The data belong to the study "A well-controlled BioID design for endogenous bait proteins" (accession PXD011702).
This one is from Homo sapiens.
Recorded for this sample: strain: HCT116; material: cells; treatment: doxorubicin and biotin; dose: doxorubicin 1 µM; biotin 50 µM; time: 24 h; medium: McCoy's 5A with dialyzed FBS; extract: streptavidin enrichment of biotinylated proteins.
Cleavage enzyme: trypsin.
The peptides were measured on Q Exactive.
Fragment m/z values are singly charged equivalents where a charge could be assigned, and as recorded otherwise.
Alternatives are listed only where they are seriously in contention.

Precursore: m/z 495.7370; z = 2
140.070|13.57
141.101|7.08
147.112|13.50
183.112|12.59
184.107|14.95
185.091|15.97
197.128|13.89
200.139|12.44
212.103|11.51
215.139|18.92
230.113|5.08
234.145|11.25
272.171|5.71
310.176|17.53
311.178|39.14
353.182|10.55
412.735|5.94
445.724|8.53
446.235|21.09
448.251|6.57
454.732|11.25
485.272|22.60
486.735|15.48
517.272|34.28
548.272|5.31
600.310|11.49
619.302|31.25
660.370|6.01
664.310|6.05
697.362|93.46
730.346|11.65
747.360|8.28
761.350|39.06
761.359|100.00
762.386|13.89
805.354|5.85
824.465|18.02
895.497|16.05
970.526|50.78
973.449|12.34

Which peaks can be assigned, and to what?
212.10 [b2-18] | 230.11 [b2] | 272.17 [y2] | 446.24 [y4] | 486.74 [precursor-18(2+)] | 517.27 [y5] | 600.31 [y6-64] | 664.31 [y6] | 697.36 [y7-64] | 761.36 [y7]

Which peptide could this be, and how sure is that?
QTPM(ox)ASSPR, probability 0.99